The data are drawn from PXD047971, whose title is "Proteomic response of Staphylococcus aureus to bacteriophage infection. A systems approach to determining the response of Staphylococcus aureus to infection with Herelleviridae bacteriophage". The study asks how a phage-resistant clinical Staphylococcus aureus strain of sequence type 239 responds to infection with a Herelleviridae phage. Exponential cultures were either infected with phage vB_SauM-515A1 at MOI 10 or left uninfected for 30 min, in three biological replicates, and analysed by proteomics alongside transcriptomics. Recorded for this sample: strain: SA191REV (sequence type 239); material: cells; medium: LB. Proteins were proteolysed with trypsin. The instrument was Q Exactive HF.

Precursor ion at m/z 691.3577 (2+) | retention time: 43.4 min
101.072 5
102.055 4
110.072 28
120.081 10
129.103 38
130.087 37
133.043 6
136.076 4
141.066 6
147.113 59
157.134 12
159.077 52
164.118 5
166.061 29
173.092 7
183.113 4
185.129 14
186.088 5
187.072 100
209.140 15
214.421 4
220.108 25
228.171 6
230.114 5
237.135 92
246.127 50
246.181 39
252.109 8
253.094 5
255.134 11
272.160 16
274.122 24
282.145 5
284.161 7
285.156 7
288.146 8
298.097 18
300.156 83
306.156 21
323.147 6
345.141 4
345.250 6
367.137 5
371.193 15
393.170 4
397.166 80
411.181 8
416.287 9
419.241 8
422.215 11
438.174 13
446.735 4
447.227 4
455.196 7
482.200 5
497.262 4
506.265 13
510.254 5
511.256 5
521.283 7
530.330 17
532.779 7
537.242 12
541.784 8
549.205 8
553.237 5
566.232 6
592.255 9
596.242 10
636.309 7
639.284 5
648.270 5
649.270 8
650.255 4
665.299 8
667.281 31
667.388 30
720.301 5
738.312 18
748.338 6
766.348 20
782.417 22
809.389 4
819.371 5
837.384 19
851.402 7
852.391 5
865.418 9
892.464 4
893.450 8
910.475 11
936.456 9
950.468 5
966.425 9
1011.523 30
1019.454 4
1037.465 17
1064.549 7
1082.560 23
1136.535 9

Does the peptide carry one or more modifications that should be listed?
No modifications to list.

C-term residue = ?
K, that is, lysine.

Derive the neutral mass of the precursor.
Computed: 1380.701 Da. Method: (m/z − 1.00728) × 2.

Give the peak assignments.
[(147.113, "y1"), (246.181, "y2"), (345.250, "y3"), (416.287, "y4"), (530.330, "y5"), (667.388, "y6"), (782.417, "y7"), (910.475, "y8"), (1011.523, "y9"), (506.265, "y9++"), (1082.560, "y10"), (541.784, "y10++"), (187.072, "b2"), (300.156, "b3"), (371.193, "b4"), (852.391, "b8"), (966.425, "b9"), (1037.465, "b10"), (1136.535, "b11"), (129.103, "y1-H2O"), (130.087, "y1-NH3"), (228.171, "y2-H2O"), (892.464, "y8-H2O"), (893.450, "y8-NH3"), (446.735, "y8-H2O++"), (447.227, "y8-NH3++"), (497.262, "y9-H2O++"), (1064.549, "y10-H2O"), (532.779, "y10-H2O++"), (282.145, "b3-H2O"), (1019.454, "b10-H2O"), (159.077, "a2"), (272.160, "a3"), (157.134, "int(AL-CO)"), (173.092, "int(AT)"), (185.129, "int(AL)"), (186.088, "int(NA)"), (230.114, "int(TQ)"), (252.109, "int(HN)"), (253.094, "int(DH)"), (285.156, "int(NAV)"), (323.147, "int(HNA)"), (345.141, "int(TQD)"), (367.137, "int(DHN)"), (422.215, "int(HNAV)"), (438.174, "int(DHNA)"), (482.200, "int(TQDH)"), (101.072, "imm. Q"), (110.072, "imm. H")]

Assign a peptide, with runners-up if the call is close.
DALATQDHNAVVK [99%]

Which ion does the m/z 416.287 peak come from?
m/z 416.287 is assigned as y4, that is, the last 4 residues (AVVK), charge 1+.

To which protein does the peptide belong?
Quinone oxidoreductase (AS572_09500, A0AAP8CPF2), residues 62 to 74; it is shared, with other genes numbering 7.

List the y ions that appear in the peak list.
y1, y2, y3, y4, y5, y6, y7, y8, y9 and y10.